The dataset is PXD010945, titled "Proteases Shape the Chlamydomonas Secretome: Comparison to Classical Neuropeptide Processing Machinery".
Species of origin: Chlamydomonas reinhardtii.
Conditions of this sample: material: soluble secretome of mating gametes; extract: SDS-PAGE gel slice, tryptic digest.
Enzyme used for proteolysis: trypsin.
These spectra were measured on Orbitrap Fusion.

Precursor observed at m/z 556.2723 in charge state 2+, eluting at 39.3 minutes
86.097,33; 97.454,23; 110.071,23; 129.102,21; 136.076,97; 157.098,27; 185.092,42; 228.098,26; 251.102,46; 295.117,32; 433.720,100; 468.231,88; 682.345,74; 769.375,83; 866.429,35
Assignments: 682.345 = y6, 769.375 = y7, 866.429 = y8, 433.720 = y8(2+), 468.231 = y9-18(2+), 228.098 = b3-18, 157.098 = int(SP-28), 185.092 = int(SP), 251.102 = int(SY), 86.097 = immonium L/I, 136.076 = immonium Y
Rank 1: ASSPSSGISYR
Confidence: very likely
Formula: C46H74N14O18
Monoisotopic mass: 1110.5306 Da
Error: -0.5 ppm
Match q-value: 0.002
Protein: EGF-like domain-containing protein (CHLRE_08g379800v5, A0A2K3DHY6)
Residues: 274-284
Taxon: Chlamydomonas reinhardtii
Neutral mass: 1110.530 Da
Residues whose order the peaks leave open: A1-S3, S6-R11